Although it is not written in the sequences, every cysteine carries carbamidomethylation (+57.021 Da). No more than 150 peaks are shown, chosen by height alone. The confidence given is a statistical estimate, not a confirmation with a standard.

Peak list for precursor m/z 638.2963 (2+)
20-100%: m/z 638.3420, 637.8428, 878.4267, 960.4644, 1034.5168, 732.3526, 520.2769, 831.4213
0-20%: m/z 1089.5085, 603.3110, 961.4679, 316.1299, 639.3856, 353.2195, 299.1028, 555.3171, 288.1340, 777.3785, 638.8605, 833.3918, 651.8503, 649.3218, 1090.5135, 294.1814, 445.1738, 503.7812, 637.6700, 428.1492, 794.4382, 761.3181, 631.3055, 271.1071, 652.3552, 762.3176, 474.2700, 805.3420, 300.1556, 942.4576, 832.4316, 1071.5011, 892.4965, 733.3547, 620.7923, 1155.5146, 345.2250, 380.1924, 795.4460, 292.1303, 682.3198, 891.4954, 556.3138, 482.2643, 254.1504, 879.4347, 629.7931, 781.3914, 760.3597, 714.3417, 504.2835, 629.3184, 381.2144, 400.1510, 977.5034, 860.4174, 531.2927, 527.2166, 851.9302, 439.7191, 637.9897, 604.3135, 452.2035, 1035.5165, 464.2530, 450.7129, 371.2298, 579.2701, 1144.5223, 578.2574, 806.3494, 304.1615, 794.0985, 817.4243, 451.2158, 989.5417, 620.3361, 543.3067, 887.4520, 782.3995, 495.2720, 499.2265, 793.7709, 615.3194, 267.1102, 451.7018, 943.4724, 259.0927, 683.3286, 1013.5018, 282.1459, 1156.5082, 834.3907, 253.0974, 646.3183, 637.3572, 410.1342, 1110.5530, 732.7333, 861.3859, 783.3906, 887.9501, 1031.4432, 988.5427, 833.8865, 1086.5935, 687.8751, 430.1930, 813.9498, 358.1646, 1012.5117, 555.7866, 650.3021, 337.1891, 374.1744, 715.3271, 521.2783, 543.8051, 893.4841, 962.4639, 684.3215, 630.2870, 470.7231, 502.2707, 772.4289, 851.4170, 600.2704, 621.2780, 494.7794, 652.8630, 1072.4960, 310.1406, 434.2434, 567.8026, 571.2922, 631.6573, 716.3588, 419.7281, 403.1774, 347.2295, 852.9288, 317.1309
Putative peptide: WEEVEEEIGR (confidence 0.99)
Elemental formula: C55H82N14O21 | Monoisotopic mass: 1274.5779 Da | Share of listed intensity explained: 25% | Bonds covered: 7 of 9 | Source protein: DUF262 domain-containing protein (MXAN_0599, Q1DEQ6) | Species: Myxococcus xanthus | Neutral mass: 1274.578 Da | Order not fixed by the main ion series: I8-R10
Peak assignments:
mz,ion
288.1340,a2
316.1299,b2
317.1309,b2 iso1
345.2250,y3
358.1646,y6-NH3^2
445.1738,b3
474.2700,y4
603.3110,y5
604.3135,y5 iso1
714.3417,y6-H2O
715.3271,y6-NH3
732.3526,y6
733.3547,y6 iso1
831.4213,y7
832.4316,y7 iso1
942.4576,y8-H2O
960.4644,y8
961.4679,y8 iso1
962.4639,y8 iso2
1071.5011,y9-H2O
1072.4960,y9-H2O iso1
1089.5085,y9
1090.5135,y9 iso1
Likely interfering peptide: ELGVTQEPEFK (2+, m/z 638.83): y2 294.1814, b3 300.1556, y4 520.2769, y5 649.3218, y6 777.3785, y7 878.4267, y9 1034.5168

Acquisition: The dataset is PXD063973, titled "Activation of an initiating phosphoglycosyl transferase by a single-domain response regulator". The sample material stems from Myxococcus xanthus DK 1622. Sample conditions: strain: DK1622 background; material: cells. Cleavage enzyme: trypsin. For these measurements the instrument was Orbitrap Exploris 480 and fragmentation was done by HCD.